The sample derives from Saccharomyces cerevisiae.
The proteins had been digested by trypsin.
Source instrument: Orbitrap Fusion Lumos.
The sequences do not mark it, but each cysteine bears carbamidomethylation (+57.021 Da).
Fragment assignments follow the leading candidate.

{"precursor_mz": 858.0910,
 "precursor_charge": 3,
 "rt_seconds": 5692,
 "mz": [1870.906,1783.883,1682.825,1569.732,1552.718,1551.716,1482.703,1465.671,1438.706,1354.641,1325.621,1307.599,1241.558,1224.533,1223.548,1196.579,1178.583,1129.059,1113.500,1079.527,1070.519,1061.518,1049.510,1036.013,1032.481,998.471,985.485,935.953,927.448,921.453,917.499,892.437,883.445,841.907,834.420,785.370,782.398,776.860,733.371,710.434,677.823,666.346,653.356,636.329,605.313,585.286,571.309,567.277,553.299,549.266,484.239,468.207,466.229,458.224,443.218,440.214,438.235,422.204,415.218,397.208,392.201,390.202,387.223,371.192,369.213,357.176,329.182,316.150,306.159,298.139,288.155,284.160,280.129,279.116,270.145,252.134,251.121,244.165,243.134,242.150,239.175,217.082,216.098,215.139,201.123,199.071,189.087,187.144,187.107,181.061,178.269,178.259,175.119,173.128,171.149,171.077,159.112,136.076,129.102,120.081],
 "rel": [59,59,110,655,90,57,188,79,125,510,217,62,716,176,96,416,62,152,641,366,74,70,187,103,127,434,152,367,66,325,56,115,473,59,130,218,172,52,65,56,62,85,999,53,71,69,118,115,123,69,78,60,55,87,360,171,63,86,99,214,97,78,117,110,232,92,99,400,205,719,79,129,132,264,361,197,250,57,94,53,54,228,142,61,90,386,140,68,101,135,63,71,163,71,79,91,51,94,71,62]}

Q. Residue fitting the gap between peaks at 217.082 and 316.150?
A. gap=99.068; residue=valine (V); residue mass=99.068

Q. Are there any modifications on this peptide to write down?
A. Negative.

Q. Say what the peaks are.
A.
175.12  y1
306.16  y2
443.22  y3
653.36  y5
782.40  y6
883.45  y7
998.47  y8
1113.50  y9
1241.56  y10
1354.64  y11
677.82  y11^2+
1482.70  y12
1569.73  y13
785.37  y13^2+
1682.83  y14
841.91  y14^2+
892.44  y15^2+
1870.91  y16
935.95  y16^2+
985.49  y17^2+
1036.01  y18^2+
1079.53  y19^2+
1129.06  y20^2+
1178.58  y21^2+
217.08  b2
316.15  b3
415.22  b4
270.15  y4-NH3^2+
636.33  y5-NH3
1223.55  y10-H2O
1224.53  y10-NH3
1465.67  y12-NH3
1551.72  y13-H2O
1552.72  y13-NH3
776.86  y13-NH3^2+
1070.52  y19-H2O^2+
199.07  b2-H2O
298.14  b3-H2O
397.21  b4-H2O
484.24  b5-H2O
585.29  b6-H2O
189.09  a2
288.16  a3
387.22  a4
159.11  internal SV-CO
173.13  internal TV-CO
187.11  internal SV
187.14  internal TI-CO
201.12  internal TV
215.14  internal TI
216.10  internal SQ
242.15  internal QL
329.18  internal ISQ
357.18  internal LQD

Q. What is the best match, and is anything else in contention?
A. ESVVSTVSTISQLQDDTEPIHMR, firm

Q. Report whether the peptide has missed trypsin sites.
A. None present.

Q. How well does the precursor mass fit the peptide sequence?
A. Theory gives m/z 858.0902; the error is then +1.0 ppm.

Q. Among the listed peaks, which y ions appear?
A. y1, y2, y3, y5, y6, y7, y8, y9, y10, y11, y12, y13, y14, y15, y16, y17, y18, y19, y20 and y21.

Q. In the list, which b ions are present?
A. b2, b3 and b4.